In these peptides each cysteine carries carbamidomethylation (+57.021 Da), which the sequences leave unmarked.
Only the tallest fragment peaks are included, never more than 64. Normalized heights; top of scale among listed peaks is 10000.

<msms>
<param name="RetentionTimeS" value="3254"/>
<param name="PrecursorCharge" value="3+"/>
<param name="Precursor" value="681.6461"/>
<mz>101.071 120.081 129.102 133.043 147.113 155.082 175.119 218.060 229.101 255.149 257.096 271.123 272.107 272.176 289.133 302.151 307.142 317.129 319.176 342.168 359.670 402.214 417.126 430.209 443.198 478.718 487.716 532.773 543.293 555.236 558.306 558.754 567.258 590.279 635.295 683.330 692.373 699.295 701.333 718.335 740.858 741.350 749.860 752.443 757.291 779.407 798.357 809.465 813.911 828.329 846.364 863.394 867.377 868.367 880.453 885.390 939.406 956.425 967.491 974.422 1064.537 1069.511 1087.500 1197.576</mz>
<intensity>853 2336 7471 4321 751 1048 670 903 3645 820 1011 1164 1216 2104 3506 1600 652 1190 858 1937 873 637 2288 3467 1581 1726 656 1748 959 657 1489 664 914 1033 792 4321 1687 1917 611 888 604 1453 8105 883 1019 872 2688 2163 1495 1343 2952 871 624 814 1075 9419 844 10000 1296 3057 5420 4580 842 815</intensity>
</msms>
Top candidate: no peptide assigned

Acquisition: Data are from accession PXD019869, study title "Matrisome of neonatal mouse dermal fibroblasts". This sample is of Mus musculus origin. Conditions of this sample: material: extracellular matrix deposited by neonatal dermal fibroblasts; genotype: wild type; extract: decellularized matrix, urea solubilized, deglycosylated, Lys-C/trypsin digest. The proteins were cleaved with trypsin. Acquired on LTQ Orbitrap Velos.